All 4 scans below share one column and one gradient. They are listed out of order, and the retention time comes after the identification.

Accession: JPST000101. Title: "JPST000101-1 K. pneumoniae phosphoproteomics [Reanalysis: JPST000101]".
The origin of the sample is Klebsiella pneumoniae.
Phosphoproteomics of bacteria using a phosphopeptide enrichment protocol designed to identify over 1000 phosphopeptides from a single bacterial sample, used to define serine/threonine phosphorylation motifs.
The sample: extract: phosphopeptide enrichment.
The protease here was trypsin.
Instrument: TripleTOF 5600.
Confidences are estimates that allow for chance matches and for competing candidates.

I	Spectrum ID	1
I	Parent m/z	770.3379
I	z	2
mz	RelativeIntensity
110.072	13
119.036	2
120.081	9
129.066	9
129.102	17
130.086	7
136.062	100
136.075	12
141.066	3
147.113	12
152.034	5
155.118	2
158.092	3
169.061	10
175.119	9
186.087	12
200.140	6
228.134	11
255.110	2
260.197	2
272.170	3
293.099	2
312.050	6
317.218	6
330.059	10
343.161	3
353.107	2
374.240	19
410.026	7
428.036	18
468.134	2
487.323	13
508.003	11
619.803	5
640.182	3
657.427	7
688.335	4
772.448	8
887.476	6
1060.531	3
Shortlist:
1) GQQS[Phospho]GDDDGLLGGLK (prob. 99%)
Assigned peaks: 374.240 y4 | 129.102 y1-H2O | 487.323 y5 | 147.113 y1 | 186.087 b2 | 228.134 internal LGG | 169.061 b2-NH3 | 772.448 y8 | 657.427 y7 | 130.086 y1-NH3 | 887.476 y9 | 317.218 y3 | 158.092 a2 | 260.197 y2
Eluted at 50.2 min

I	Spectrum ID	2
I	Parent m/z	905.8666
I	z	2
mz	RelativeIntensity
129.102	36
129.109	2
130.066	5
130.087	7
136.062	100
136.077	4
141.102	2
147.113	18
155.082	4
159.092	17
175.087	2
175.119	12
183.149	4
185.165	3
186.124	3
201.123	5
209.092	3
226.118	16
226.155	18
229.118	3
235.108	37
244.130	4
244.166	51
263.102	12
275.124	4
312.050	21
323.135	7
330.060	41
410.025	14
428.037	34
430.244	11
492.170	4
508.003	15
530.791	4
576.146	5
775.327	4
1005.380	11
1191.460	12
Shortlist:
1) DFNDKWDDDDDWPK (prob. 99%)
Assigned peaks: 244.166 y2 | 235.108 a2 | 129.102 y1-H2O | 226.155 y2-H2O | 147.113 y1 | 159.092 immonium W | 263.102 b2 | 1191.460 y9 | 430.244 y3 | 1005.380 y8 | 130.087 y1-NH3 | 775.327 y6 | 492.170 b4
Eluted at 50.3 min

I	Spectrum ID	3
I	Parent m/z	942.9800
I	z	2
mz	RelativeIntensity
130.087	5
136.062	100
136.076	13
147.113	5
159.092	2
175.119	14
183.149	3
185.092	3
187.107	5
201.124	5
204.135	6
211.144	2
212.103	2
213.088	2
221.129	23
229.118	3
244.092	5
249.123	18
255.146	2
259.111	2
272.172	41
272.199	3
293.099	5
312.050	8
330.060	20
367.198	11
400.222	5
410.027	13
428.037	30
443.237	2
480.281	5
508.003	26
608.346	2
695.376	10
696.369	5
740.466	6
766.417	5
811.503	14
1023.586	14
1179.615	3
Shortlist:
1) TFLDQTGGLWASGALYGK (prob. 99%)
Assigned peaks: 221.129 a2 | 249.123 b2 | 136.076 immonium Y | 367.198 y3 | 695.376 y7 | 204.135 y2 | 480.281 y4 | 766.417 y8 | 187.107 y2-NH3 | 147.113 y1 | 130.087 y1-NH3 | 1179.615 y12 | 159.092 immonium W | 608.346 y6
Eluted at 65.2 min

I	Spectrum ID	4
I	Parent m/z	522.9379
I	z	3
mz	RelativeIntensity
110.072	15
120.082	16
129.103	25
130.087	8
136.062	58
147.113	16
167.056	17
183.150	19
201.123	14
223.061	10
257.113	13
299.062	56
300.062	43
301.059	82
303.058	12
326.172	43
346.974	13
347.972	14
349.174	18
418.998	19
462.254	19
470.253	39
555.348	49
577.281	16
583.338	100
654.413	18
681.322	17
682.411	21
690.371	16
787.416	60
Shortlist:
1) S[Phospho]RMILVPIDISDK (prob. 99%)
Assigned peaks: 583.338 b5-H3PO4 | 787.416 y7 | 326.172 internal PID | 470.253 b4-H3PO4 | 129.103 y1-H2O | 682.411 b6-H3PO4 | 462.254 y4 | 349.174 y3 | 681.322 b5 | 147.113 y1 | 690.371 y6 | 577.281 y5 | 130.087 y1-NH3
Eluted at 56.9 min